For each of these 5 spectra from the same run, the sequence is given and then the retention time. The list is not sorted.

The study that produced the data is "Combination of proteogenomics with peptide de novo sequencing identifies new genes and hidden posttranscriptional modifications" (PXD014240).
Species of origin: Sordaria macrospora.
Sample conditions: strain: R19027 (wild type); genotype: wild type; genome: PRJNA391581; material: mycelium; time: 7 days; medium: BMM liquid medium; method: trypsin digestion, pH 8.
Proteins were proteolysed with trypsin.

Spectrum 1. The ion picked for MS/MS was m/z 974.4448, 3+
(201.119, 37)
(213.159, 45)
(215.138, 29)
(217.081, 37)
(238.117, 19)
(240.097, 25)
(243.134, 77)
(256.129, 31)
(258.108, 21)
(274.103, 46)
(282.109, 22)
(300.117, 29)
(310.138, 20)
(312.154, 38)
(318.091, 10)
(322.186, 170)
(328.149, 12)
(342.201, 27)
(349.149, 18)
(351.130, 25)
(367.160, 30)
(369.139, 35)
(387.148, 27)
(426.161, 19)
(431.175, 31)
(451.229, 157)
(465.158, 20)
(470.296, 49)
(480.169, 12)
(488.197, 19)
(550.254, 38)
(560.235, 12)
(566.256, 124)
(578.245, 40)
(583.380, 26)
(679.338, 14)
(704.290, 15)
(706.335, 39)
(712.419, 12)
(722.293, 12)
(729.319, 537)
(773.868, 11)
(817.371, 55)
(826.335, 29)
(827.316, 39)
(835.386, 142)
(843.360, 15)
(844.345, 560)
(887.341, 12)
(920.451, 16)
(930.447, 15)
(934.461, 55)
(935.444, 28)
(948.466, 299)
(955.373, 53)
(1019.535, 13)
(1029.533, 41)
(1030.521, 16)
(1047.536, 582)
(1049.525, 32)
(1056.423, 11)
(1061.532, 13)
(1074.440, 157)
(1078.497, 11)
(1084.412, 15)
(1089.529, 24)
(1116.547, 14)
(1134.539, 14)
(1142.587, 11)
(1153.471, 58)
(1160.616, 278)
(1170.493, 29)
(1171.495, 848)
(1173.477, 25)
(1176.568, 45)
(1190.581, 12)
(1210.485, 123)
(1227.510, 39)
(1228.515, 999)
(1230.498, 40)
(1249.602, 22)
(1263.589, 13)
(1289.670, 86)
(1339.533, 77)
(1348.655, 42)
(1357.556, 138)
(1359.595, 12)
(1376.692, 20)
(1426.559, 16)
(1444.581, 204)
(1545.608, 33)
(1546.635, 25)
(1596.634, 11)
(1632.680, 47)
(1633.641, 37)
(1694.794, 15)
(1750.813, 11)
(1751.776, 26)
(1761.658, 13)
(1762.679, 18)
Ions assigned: 322.19 y2 +FR, 451.23 y3 +E, 566.26 y4 +D, 729.32 y5 +Y, 844.35 y6 +N[Deamidated], 1074.44 y8 +TE, 1171.50 y9 +P, 1228.52 y10 +G, 1357.56 y11 +E, 1444.58 y12 +S, 1632.68 y14 +ST, 431.18 b4, 578.25 b5 +F, 706.34 b6 +K, 835.39 b7 +E, 948.47 b8 +I, 1047.54 b9 +V, 1160.62 b10 +I, 1289.67 b11 +E, 1376.69 b12 +S, 1750.81 b16, 826.34 y6-18, 827.32 y6-17, 955.37 y7-18, 1056.42 y8-18, 1153.47 y9-18, 1210.49 y10-18, 1339.53 y11-18, 1426.56 y12-18, 560.24 b5-18, 817.37 b7-18, 930.45 b8-18, 1029.53 b9-18, 1030.52 b9-17, 1019.54 a9, 213.16 internal-IV, 215.14 internal-EI-28, 217.08 internal-ES, 238.12 internal-GPT-18, 243.13 internal-EI, 256.13 internal-GPT, 274.10 internal-SEG, 310.14 internal-PTE-18, 318.09 internal-SDD, 328.15 internal-PTE, 342.20 internal-EIV, 465.16 internal-SDDF, 470.30 internal-KEIV
Proposed sequence: LSDDFKEIVIESTSEGPTEN[Deamidated]YDEFR
Assignment confidence: near certain, 99%
Retention time: 74.1 min

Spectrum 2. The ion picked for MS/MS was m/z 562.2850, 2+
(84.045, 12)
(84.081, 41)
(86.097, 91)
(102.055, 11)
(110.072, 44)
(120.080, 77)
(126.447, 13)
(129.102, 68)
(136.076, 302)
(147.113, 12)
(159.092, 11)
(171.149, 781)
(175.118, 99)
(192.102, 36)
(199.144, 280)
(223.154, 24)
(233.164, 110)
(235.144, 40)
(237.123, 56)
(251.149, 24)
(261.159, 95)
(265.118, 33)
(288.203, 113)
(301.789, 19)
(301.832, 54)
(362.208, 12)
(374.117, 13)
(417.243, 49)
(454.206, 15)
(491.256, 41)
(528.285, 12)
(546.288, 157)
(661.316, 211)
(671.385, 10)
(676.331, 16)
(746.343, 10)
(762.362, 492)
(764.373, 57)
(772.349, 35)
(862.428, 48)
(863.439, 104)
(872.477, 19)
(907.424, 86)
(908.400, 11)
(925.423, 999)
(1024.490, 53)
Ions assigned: 175.12 y1 +R, 288.20 y2 +I, 417.24 y3 +E, 546.29 y4 +E, 661.32 y5 +D, 762.36 y6 +T, 925.42 y7 +Y, 1024.49 y8 +V, 199.14 b2 +VV, 362.21 b3 +Y, 528.29 y4-18, 907.42 y7-18, 908.40 y7-17, 454.21 y7-18(2+), 171.15 a2, 237.12 internal-YT-28, 265.12 internal-YT, 374.12 internal-DEE, 84.05 immonium E-18, 86.10 immonium L/I, 102.06 immonium E, 136.08 immonium Y
Proposed sequence: VVYTDEEIR
Assignment confidence: near certain, 99%
Retention time: 25.2 min

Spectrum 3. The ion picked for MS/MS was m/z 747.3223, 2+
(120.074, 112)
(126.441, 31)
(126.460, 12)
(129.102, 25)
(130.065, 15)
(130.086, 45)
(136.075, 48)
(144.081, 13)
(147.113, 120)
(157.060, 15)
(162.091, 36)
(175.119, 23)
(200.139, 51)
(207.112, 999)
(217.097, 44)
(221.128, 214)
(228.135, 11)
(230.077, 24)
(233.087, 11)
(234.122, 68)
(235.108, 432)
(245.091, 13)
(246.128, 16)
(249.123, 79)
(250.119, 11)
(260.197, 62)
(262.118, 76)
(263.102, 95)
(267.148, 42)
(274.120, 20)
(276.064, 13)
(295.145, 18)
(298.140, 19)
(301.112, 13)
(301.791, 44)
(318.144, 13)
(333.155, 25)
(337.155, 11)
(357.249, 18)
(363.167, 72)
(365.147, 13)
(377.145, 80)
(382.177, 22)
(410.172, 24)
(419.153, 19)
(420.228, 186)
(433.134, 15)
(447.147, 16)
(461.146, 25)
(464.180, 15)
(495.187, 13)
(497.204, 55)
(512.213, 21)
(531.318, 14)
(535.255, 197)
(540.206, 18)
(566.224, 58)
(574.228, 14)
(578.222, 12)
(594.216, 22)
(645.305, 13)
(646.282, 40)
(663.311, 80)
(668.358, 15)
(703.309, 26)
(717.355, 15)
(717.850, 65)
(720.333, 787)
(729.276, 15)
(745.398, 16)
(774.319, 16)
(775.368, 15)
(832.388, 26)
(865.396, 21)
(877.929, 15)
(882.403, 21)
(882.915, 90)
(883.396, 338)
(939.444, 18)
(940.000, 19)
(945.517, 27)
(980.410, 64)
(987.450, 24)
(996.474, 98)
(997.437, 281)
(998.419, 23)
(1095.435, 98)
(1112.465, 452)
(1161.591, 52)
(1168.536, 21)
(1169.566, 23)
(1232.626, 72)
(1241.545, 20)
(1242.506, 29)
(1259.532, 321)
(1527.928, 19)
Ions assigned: 147.11 y1 +K, 260.20 y2 +L, 420.23 y3 +C[Carbamidomethyl], 535.26 y4 +D, 663.31 y5 +Q, 720.33 y6 +G, 883.40 y7 +Y, 997.44 y8 +N, 1112.47 y9 +D, 1259.53 y10 +F, 235.11 b2 +SF, 382.18 b3 +F, 497.20 b4 +D, 129.10 y1-18, 130.09 y1-17, 645.31 y5-18, 646.28 y5-17, 703.31 y6-17, 980.41 y8-17, 1095.44 y9-17, 1242.51 y10-17, 217.10 b2-18, 594.22 b5-17, 207.11 a2, 230.08 internal-DN, 246.13 internal-C[Carbamidomethyl]L-28, 263.10 internal-FD, 267.15 internal-FF-28, 274.12 internal-C[Carbamidomethyl]L, 276.06 internal-DC[Carbamidomethyl], 295.15 internal-FF, 301.11 internal-GQD, 377.15 internal-FDN, 410.17 internal-FFD, 461.15 internal-GQDC[Carbamidomethyl], 464.18 internal-YGQD, 540.21 internal-FDNY, 136.08 immonium Y
Proposed sequence: SFFDNYGQDC[Carbamidomethyl]LK
Assignment confidence: near certain, 99%
Retention time: 53.3 min

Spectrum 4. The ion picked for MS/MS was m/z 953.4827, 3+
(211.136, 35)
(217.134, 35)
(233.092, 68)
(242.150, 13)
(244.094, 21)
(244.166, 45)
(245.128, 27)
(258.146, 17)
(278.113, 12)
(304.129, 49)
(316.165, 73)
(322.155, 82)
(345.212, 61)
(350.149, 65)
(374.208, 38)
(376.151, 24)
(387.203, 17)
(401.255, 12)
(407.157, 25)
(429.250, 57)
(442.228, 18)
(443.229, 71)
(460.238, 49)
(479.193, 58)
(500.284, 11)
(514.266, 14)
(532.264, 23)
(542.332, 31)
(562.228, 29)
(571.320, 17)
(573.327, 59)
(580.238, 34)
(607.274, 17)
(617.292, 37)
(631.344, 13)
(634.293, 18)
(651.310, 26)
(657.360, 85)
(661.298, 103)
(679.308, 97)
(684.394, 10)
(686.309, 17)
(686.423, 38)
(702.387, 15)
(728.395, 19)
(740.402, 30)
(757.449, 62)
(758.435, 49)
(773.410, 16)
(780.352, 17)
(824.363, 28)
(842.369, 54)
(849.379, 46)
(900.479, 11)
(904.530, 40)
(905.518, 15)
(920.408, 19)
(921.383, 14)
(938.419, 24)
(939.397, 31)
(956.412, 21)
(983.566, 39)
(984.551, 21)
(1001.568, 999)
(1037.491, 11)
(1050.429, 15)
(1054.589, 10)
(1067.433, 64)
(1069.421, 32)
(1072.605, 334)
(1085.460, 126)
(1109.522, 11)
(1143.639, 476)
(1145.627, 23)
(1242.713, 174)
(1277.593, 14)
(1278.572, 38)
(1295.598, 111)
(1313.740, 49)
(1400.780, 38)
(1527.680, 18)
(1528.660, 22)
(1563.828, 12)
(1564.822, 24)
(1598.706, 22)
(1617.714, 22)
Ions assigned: 244.17 y2 +PK, 345.21 y3 +T, 460.24 y4 +D, 573.33 y5 +L, 757.45 y7 +AL, 904.53 y8 +F, 1001.57 y9 +P, 1072.61 y10 +A, 1143.64 y11 +A, 1242.71 y12 +V, 1313.74 y13 +A, 1400.78 y14 +S, 1563.83 y15 +Y, 350.15 b2 +WY, 479.19 b3 +E, 580.24 b4 +T, 679.31 b5 +V, 842.37 b6 +Y, 956.41 b7 +N, 1085.46 b8 +Q[Deamidated], 1295.60 b10 +PI, 442.23 y4-18, 983.57 y9-18, 984.55 y9-17, 1054.59 y10-18, 773.41 y15-18(2+), 562.23 b4-18, 661.30 b5-18, 824.36 b6-18, 938.42 b7-18, 939.40 b7-17, 1067.43 b8-18, 1277.59 b10-18, 1278.57 b10-17, 1527.68 b12-18, 1528.66 b12-17, 1598.71 b13-18, 322.16 a2, 651.31 a5, 217.13 internal-PF-28, 242.15 internal-AVA, 244.09 internal-NQ[Deamidated], 245.13 internal-PF, 258.15 internal-SAV, 278.11 internal-YN, 316.17 internal-APF, 374.21 internal-PIY, 387.20 internal-AAPF, 407.16 internal-YNQ[Deamidated], 429.25 internal-PFAL, 542.33 internal-PFALL, 631.34 internal-PIYSAV, 657.36 internal-PFALLD
Proposed sequence: WYETVYNQ[Deamidated]PIYSAVAAPFALLDTPK
Assignment confidence: very likely, 90%
Alternative assignments: WYETVYN[Deamidated]QPIYSAVAAPFALLDTPK, long shot, 10%
Retention time: 111.1 min

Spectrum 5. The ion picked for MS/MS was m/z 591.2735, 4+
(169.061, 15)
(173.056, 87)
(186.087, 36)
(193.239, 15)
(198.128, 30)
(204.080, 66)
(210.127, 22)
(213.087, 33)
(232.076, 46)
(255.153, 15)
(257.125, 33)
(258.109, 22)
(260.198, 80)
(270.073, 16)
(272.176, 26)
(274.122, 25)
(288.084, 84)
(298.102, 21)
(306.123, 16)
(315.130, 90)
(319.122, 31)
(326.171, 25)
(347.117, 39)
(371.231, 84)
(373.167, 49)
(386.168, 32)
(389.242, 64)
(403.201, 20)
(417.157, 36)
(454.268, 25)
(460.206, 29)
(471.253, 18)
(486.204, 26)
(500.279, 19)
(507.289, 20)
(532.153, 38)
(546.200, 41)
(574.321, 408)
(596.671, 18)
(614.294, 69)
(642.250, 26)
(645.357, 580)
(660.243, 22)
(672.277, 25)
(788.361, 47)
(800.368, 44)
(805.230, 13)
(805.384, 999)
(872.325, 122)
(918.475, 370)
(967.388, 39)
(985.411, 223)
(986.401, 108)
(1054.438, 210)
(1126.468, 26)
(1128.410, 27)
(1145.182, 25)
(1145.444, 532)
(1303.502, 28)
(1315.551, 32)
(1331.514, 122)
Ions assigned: 260.20 y2 +LK, 389.24 y3 +E, 574.32 y5 +GQ, 645.36 y6 +A, 805.38 y7 +C[Carbamidomethyl], 403.20 y7(2+), 918.48 y8 +L, 173.06 b2 +DG, 288.08 b3 +D, 532.15 b5 +DE, 660.24 b6 +K, 872.33 b8 +PD, 985.41 b9 +I, 1145.44 b10 +C[Carbamidomethyl], 1331.51 b11 +W, 371.23 y3-18, 500.28 y4-17, 788.36 y7-17, 270.07 b3-18, 1128.41 b10-17, 186.09 internal-GQ, 204.08 internal-C[Carbamidomethyl]A-28, 213.09 internal-PD, 232.08 internal-C[Carbamidomethyl]A, 257.13 internal-AGQ, 258.11 internal-QE, 274.12 internal-IC[Carbamidomethyl], 315.13 internal-GQE, 319.12 internal-C[Carbamidomethyl]W-28, 326.17 internal-PDI, 347.12 internal-C[Carbamidomethyl]W, 386.17 internal-AGQE, 417.16 internal-C[Carbamidomethyl]AGQ, 454.27 internal-KPDI, 486.20 internal-PDIC[Carbamidomethyl]
Proposed sequence: DGDDEKPDIC[Carbamidomethyl]WLLC[Carbamidomethyl]AGQELK
Assignment confidence: near certain, 99%
Retention time: 84.7 min